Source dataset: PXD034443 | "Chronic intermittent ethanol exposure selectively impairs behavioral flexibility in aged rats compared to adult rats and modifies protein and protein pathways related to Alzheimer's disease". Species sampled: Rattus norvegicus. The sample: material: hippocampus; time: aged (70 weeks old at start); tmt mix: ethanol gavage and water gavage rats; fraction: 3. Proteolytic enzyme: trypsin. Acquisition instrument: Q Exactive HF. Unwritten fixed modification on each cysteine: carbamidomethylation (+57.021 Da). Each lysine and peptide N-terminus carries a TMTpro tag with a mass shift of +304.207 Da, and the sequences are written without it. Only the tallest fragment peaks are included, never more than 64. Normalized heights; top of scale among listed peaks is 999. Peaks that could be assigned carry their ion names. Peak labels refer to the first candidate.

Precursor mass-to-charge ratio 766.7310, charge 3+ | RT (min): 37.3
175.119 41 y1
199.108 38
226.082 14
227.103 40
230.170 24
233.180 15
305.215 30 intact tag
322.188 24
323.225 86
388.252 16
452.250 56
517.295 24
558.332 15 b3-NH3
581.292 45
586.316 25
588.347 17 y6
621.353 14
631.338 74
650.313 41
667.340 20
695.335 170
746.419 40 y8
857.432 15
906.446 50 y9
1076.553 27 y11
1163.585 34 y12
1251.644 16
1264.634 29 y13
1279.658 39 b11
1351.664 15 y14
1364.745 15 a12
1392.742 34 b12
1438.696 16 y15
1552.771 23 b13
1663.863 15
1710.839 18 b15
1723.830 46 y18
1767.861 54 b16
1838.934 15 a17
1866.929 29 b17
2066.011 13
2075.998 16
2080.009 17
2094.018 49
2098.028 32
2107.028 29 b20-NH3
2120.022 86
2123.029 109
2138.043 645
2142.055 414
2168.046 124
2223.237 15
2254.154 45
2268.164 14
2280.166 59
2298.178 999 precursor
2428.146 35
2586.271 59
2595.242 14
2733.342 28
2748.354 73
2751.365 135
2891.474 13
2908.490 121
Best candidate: GGRPTSSSTSGLCGTGVLGSR
Posterior probability: 0.90
Next best: none
Modified residues: only the fixed ones; Elemental formula: C86[13C]7H161N29[15N]2O34S; Calculated monoisotopic mass: 2297.1718 Da; Matched intensity: 36%; Backbone bonds with an ion: 13 of 20; From protein: Proline-rich coiled-coil 2B (Prrc2b, D3ZZ51); Protein's organism: Rattus norvegicus